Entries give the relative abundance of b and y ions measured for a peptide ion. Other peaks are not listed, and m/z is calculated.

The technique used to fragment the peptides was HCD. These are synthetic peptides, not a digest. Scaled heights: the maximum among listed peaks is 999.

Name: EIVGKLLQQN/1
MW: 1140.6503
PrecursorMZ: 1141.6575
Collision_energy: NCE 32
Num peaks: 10
243.134 194 b2
261.119 119 y2
342.202 78 b3
527.319 288 b5
640.403 999 b6
753.487 379 b7
800.462 397 y7
881.545 330 b8
899.531 130 y8
1009.604 159 b9

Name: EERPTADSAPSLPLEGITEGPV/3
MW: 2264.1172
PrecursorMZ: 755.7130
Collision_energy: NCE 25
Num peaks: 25
215.139 999 y2
272.160 437 y3
401.203 113 y4
415.194 37 b3
443.699 20 b8(2+)
479.217 33 b9(2+)
502.251 139 y5
613.294 17 b5
627.802 36 b12(2+)
684.331 33 b6
732.870 14 b14(2+)
797.391 99 b15(2+)
799.358 62 b7
825.902 91 b16(2+)
882.444 168 b17(2+)
886.390 49 b8
932.968 73 b18(2+)
957.427 378 b9
997.489 96 b19(2+)
1011.536 50 y10
1026.000 237 b20(2+)
1054.480 21 b10
1254.596 212 b12
1464.733 18 b14
1763.881 23 b17

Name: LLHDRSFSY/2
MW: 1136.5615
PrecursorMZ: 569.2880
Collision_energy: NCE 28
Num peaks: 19
182.081 80 y1
227.175 52 b2
269.113 77 y2
361.701 11 b6(2+)
364.234 68 b3
416.182 5 y3
435.235 56 b7(2+)
456.204 999 y7(2+)
478.751 128 b8(2+)
479.261 63 b4
512.746 176 y8(2+)
635.362 12 b5
659.315 42 y5
722.394 18 b6
774.342 194 y6
869.463 57 b7
911.401 364 y7
956.495 40 b8
1024.485 39 y8

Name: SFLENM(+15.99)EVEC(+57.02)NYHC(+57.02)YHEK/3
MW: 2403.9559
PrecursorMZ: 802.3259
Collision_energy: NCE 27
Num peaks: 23
147.113 62 y1
207.111 999 y3(2+)
235.108 830 b2
276.155 53 y2
348.192 246 b3
413.214 57 y3
477.234 88 b4
576.278 83 y4
655.756 197 y9(2+)
720.277 266 y10(2+)
736.308 128 y5
738.313 49 b6
769.811 371 y11(2+)
834.333 357 y12(2+)
835.335 133 b13(2+)
873.367 77 y6
907.850 348 y13(2+)
964.872 845 y14(2+)
1029.393 819 y15(2+)
1036.431 112 y7
1085.935 766 y16(2+)
1310.504 58 y9
1439.547 70 y10

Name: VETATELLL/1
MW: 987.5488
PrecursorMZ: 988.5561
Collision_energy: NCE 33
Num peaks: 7
229.118 999 b2
245.186 196 y2
330.166 924 b3
401.203 441 b4
502.251 375 b5
631.293 794 b6
744.377 366 b7

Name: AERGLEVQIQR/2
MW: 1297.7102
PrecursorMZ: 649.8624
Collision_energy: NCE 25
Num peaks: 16
175.119 574 y1
201.087 87 b2
303.178 66 y2
357.188 371 b3
498.777 73 b9(2+)
544.320 100 y4
549.823 999 y9(2+)
643.389 626 y5
656.336 461 b6
755.405 130 b7
772.431 169 y6
883.463 242 b8
885.515 69 y7
942.537 617 y8
996.547 227 b9
1124.606 474 b10

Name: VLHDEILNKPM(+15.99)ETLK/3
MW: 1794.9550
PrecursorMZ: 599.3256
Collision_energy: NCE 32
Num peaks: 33
147.113 317 y1
213.160 127 b2
260.197 78 y2
350.219 329 b3
354.190 11 b6(2+)
361.245 93 y3
367.691 252 y6(2+)
431.739 88 y7(2+)
465.246 111 b4
488.760 73 y8(2+)
490.287 59 y4
545.302 184 y9(2+)
594.288 377 b5
601.844 93 y10(2+)
637.323 64 y5
666.366 128 y11(2+)
707.372 505 b6
718.366 30 b12(2+)
723.879 499 y12(2+)
734.375 999 y6
768.890 52 b13(2+)
792.409 615 y13(2+)
820.456 212 b7
825.432 13 b14(2+)
848.951 65 y14(2+)
862.470 96 y7
934.499 99 b8
976.513 152 y8
1062.594 23 b9
1089.597 75 y9
1202.681 21 y10
1331.724 18 y11
1446.751 17 y12

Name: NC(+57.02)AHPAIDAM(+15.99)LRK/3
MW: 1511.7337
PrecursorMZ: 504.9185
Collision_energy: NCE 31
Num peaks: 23
147.113 268 y1
275.081 314 b2
282.170 64 y4(2+)
303.214 46 y2
317.689 453 y5(2+)
326.137 96 b6(2+)
346.118 108 b3
375.202 90 y6(2+)
416.298 146 y3
431.744 35 y7(2+)
483.177 189 b4
515.789 999 y9(2+)
563.333 145 y4
619.837 363 y11(2+)
634.370 198 y5
651.267 111 b6
699.853 229 y12(2+)
749.397 283 y6
764.351 38 b7
862.482 102 y7
879.378 105 b8
933.519 54 y8
1030.571 396 y9

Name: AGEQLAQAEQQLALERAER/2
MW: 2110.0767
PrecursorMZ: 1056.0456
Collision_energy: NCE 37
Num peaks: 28
129.066 225 b2
175.119 875 y1
258.108 999 b3
304.162 50 y2
375.199 448 y3
386.167 734 b4
499.251 292 b5
531.300 353 y4
570.288 419 b6
607.336 328 y10(2+)
671.857 46 y11(2+)
698.347 152 b7
707.376 44 y12(2+)
769.384 149 b8
771.405 170 y13(2+)
773.426 42 y6
806.924 255 y14(2+)
844.464 76 y7
863.466 195 y15(2+)
927.495 311 y16(2+)
957.548 64 y8
992.016 134 y17(2+)
1085.606 62 y9
1213.665 125 y10
1413.745 73 y12
1541.803 73 y13
1612.840 52 y14
1936.972 72 b18